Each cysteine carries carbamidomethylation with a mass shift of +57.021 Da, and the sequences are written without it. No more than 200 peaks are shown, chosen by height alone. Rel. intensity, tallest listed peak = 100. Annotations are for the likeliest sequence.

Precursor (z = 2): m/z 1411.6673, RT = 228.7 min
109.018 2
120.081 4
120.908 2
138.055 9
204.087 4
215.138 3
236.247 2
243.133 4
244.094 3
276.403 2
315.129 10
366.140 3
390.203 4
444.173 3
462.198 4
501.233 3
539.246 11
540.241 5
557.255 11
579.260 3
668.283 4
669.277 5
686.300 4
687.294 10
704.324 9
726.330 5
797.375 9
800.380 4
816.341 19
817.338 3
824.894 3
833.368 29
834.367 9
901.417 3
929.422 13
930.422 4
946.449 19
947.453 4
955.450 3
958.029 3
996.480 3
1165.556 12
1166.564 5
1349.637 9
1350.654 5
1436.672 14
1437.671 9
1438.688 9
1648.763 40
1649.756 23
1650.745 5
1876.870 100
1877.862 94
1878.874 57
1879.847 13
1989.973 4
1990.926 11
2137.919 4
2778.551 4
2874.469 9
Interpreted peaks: 120.081 imm F | 215.138 a2 | 243.133 b2 | 244.094 EN internal | 315.129 ENA internal | 390.203 EFI internal | 444.173 ENAE internal | 462.198 NAEF internal | 539.246 b5-H2O | 557.255 b5 | 579.260 y5 | 668.283 b6-H2O | 669.277 b6-NH3 | 686.300 b6 | 726.330 y6 | 797.375 y7 | 816.341 b7-NH3 | 817.338 b7-NH3 iso1 | 824.894 y16^2 | 833.368 b7 | 834.367 b7 iso1 | 929.422 b8-NH3 | 930.422 b8-NH3 iso1 | 946.449 b8 | 947.453 b8 iso1 | 955.450 y9 | 1165.556 y11 | 1166.564 y11 iso1 | 1349.637 y13 | 1436.672 y14 | 1437.671 y14 iso1 | 1648.763 y16 | 1649.756 y16 iso1 | 1876.870 y18 | 1877.862 y18 iso1 | 1878.874 y18 iso2 | 1989.973 y19
Top hit: ELENAEFIPMPDSPSPLSAAFSESEK
Reliability: 0.99
Calculated monoisotopic mass: 2821.3004 Da
Intensity explained: 82%
Protein's organism: Homo sapiens

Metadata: The sample originates from Homo sapiens. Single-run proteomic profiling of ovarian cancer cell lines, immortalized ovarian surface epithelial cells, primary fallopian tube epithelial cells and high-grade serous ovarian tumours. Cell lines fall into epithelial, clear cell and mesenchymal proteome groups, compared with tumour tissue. Experimental condition: material: cell line; strain: TOV112DR. Digestion enzyme: trypsin. Spectra were acquired by HCD fragmentation.